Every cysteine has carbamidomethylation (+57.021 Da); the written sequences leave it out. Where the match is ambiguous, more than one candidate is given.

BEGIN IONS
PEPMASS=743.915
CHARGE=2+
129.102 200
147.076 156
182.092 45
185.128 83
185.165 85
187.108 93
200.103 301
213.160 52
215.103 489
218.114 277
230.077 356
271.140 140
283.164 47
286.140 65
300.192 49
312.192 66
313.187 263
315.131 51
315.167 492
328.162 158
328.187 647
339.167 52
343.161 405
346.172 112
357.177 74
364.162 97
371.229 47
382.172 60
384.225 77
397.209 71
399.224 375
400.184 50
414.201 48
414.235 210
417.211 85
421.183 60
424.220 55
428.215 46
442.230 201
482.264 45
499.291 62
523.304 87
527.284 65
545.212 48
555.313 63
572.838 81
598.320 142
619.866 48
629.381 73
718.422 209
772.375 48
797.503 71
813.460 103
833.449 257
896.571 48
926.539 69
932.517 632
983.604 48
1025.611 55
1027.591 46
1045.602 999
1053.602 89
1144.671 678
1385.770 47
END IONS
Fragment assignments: {"718.422": "y6+", "833.449": "y7+ +D", "932.517": "y8+ +V", "1045.602": "y9+ +I", "523.304": "y9++", "1144.671": "y10+ +V", "572.838": "y10++", "629.381": "y11++ +I", "230.077": "b3+ +GGD", "343.161": "b4+ +I", "442.230": "b5+ +V", "555.313": "b6+ +I", "1053.602": "b10+", "619.866": "b12++ +GK", "1027.591": "y9-H2O+", "424.220": "b5-H2O+", "315.167": "a4+", "414.235": "a5+", "1025.611": "a10+", "185.165": "int. IV-CO", "187.108": "int. VD-CO", "213.160": "int. IV", "215.103": "int. VD", "286.140": "int. GDI", "328.187": "int. DIV"}
Assignment: GGDIVIVDRKGKET (confident)
PTMs: none; Chemical formula: C63H111N19O22; Monoisotopic mass: 1485.8151 Da; Intensity explained: 62%; Cleavages seen: 8 of 13; From protein: Ribosome biogenesis protein WDR12 homolog (wdr-12, P91343); Organism: Caenorhabditis elegans; Precursor neutral mass: 1485.815 Da

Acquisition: Source organism: Caenorhabditis elegans. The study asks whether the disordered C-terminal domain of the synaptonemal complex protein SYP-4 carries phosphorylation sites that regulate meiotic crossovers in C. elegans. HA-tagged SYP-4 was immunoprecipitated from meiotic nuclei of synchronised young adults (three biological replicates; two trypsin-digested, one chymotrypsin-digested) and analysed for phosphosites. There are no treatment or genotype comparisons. Experimental condition: strain: syp-4::ha(ie29); gfp::cosa-1(meIs8); genotype: HA-tagged SYP-4, GFP-tagged COSA-1; material: meiotic nuclei from germline; time: young adult (48 hours after L1); medium: peptone-enriched nematode growth medium with E. coli OP50; treatment: bait: anti-HA antibody (SYP-4::HA); extract: anti-HA immunoprecipitation, in-gel digestion. Digestion protease: chymotrypsin.